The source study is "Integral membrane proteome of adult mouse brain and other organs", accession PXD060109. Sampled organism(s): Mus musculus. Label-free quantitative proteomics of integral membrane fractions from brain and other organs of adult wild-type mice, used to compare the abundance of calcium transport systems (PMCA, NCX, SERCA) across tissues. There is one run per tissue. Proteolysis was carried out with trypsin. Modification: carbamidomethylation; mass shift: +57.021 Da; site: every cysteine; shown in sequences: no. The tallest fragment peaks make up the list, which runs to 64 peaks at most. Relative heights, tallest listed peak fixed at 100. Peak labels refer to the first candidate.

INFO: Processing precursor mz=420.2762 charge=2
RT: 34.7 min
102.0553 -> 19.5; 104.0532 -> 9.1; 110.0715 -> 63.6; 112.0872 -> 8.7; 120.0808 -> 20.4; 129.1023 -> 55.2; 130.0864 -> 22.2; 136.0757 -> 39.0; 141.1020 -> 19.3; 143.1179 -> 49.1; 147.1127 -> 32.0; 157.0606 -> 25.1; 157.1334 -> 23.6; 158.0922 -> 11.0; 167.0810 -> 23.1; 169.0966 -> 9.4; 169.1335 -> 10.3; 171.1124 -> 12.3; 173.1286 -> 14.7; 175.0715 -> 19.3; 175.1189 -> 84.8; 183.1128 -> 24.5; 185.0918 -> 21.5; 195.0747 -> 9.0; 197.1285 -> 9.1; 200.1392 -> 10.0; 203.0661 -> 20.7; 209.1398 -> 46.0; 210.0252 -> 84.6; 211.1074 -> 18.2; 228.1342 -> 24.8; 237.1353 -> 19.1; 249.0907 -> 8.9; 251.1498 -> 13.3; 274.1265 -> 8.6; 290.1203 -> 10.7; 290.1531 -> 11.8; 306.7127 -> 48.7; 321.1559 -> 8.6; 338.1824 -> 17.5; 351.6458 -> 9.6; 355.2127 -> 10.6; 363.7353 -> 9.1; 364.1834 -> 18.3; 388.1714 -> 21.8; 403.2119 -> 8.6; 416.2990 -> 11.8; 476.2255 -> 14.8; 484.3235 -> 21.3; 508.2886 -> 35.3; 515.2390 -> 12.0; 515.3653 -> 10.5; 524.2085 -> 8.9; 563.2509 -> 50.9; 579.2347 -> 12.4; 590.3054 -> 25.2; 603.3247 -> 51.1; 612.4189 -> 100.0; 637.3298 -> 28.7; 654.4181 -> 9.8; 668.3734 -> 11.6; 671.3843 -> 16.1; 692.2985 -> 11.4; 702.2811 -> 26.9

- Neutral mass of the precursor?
  The neutral mass is 838.538 Da, from (m/z − 1.00728) × 2.

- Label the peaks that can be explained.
  y1 +K: 147.1127
y3 +LR: 416.2990
y4 +V: 515.3653
y5 +P: 612.4189
y5++: 306.7127
y6++ +N: 363.7353
b2 +LN: 228.1342
y1-H2O: 129.1023
y1-NH3: 130.0864
b2-NH3: 211.1074
a2: 200.1392
immonium R-NH3: 112.0872

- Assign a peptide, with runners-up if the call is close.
  LNPVLRK, probability 95%

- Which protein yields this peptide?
  Golgi apparatus protein 1 (Glg1, Q61543), residues 930 to 936.

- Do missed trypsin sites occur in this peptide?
  Yes; the enzyme missed 1, after R6.